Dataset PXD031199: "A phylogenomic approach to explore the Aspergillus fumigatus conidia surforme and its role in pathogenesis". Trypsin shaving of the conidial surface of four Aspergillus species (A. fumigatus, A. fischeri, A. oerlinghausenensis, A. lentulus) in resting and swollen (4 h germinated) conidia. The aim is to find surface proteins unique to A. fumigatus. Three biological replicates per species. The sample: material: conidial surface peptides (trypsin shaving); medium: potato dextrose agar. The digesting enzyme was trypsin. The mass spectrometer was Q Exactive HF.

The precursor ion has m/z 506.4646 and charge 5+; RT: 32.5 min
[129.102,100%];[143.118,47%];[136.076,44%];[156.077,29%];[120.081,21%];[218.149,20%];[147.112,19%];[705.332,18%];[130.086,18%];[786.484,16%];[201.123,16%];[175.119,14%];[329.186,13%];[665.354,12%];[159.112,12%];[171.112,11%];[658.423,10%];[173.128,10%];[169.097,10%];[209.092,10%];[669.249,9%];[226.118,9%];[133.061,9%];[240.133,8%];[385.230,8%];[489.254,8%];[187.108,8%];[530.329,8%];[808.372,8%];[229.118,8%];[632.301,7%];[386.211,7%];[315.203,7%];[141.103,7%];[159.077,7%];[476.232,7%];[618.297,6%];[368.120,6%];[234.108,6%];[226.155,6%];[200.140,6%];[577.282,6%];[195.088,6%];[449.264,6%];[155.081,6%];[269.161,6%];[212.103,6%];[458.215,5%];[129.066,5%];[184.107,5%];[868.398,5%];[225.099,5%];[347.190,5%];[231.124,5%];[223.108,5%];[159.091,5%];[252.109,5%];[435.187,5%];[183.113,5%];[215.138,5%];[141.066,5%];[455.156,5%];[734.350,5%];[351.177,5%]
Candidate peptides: {"GINKGEQATEKVKHTVGSSTEEAK": 0.90}
Formula: C105H178N32O40; Theoretical neutral mass: 2527.2878 Da; Precursor error: -0.5 ppm; Bond coverage: 8 of 23; Protein match: LEA domain protein (ALT_1639, A0AAN5YR63); Location: 64-87; Precursor neutral mass: 2527.287 Da
Marked peaks: 147.112 y1+, 218.149 y2+, 347.190 y3+, 476.232 y4+, 577.282 y5+, 808.372 y8+, 171.112 b2+, 386.211 b11+++, 129.102 y1-H2O+, 130.086 y1-NH3+, 200.140 y2-H2O+, 201.123 y2-NH3+, 329.186 y3-H2O+, 458.215 y4-H2O+, 143.118 a2+